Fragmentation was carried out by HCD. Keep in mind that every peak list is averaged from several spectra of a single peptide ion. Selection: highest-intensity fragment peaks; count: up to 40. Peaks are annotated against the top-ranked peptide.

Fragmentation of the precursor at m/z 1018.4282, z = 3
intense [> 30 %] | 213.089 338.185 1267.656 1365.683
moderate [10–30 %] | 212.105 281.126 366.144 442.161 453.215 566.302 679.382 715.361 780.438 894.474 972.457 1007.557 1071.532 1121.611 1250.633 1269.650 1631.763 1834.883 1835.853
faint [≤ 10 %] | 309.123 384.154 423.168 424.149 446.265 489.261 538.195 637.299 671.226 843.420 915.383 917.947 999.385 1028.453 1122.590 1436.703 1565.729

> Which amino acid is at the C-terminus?
R = arginine.

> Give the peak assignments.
[(212.105, "b3+"), (213.089, "internal PD"), (309.123, "b4-H2O+"), (338.185, "y2+"), (366.144, "b5-H2O+"), (384.154, "b5+"), (423.168, "b6-H2O+"), (442.161, "internal PDGGD"), (453.215, "y3+"), (538.195, "b7-H2O+"), (566.302, "y4+"), (679.382, "y5+"), (780.438, "y6+"), (894.474, "y7+"), (1007.557, "y8+"), (1121.611, "y9+"), (1250.633, "y10+"), (1365.683, "y11+"), (1436.703, "y12+"), (1565.729, "y13+")]

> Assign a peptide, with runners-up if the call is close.
1. GGPDGGDGGDGGDVW(+58.01)MEADENLNTLIDYR - 0.99